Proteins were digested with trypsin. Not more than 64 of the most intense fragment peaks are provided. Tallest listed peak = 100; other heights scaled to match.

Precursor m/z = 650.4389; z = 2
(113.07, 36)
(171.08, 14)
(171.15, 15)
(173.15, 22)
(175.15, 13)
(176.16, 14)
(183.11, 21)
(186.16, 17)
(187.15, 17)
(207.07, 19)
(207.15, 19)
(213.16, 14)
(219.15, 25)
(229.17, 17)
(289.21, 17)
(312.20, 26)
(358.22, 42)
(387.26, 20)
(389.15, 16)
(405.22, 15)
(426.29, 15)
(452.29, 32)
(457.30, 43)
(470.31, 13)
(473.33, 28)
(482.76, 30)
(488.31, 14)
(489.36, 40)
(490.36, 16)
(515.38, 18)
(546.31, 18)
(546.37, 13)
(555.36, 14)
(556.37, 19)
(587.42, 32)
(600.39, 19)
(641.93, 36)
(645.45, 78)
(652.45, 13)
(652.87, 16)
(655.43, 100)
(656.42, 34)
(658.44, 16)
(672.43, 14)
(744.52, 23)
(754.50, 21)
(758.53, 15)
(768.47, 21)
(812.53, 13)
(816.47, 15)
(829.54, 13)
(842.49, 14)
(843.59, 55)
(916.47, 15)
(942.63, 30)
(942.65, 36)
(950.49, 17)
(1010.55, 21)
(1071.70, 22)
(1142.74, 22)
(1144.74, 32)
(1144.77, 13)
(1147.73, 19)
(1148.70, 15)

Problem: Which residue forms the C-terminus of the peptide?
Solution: It is lysine (K).

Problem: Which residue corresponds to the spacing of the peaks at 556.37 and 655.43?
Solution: It works out to 99.06, which fits valine (V) (residue mass 99.07).

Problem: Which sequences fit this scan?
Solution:
1) [+229.1629]-QVVVVGLK[+229.1629] (high, 99%)

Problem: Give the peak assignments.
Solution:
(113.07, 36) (?)
(171.08, 14) (?)
(171.15, 15) (?)
(173.15, 22) (?)
(175.15, 13) (?)
(176.16, 14) (?)
(183.11, 21) (?)
(186.16, 17) (?)
(187.15, 17) (?)
(207.07, 19) (?)
(207.15, 19) (?)
(213.16, 14) (?)
(219.15, 25) (?)
(229.17, 17) (?)
(289.21, 17) (?)
(312.20, 26) (?)
(358.22, 42) (b1)
(387.26, 20) (?)
(389.15, 16) (?)
(405.22, 15) (?)
(426.29, 15) (?)
(452.29, 32) (?)
(457.30, 43) (b2)
(470.31, 13) (?)
(473.33, 28) (?)
(482.76, 30) (?)
(488.31, 14) (?)
(489.36, 40) (y2)
(490.36, 16) (?)
(515.38, 18) (?)
(546.31, 18) (?)
(546.37, 13) (y3)
(555.36, 14) (?)
(556.37, 19) (b3)
(587.42, 32) (?)
(600.39, 19) (?)
(641.93, 36) (prec-17^2)
(645.45, 78) (y4)
(652.45, 13) (?)
(652.87, 16) (?)
(655.43, 100) (b4)
(656.42, 34) (?)
(658.44, 16) (?)
(672.43, 14) (?)
(744.52, 23) (y5)
(754.50, 21) (b5)
(758.53, 15) (?)
(768.47, 21) (?)
(812.53, 13) (?)
(816.47, 15) (?)
(829.54, 13) (?)
(842.49, 14) (?)
(843.59, 55) (y6)
(916.47, 15) (?)
(942.63, 30) (?)
(942.65, 36) (y7)
(950.49, 17) (?)
(1010.55, 21) (?)
(1071.70, 22) (?)
(1142.74, 22) (?)
(1144.74, 32) (?)
(1144.77, 13) (?)
(1147.73, 19) (?)
(1148.70, 15) (?)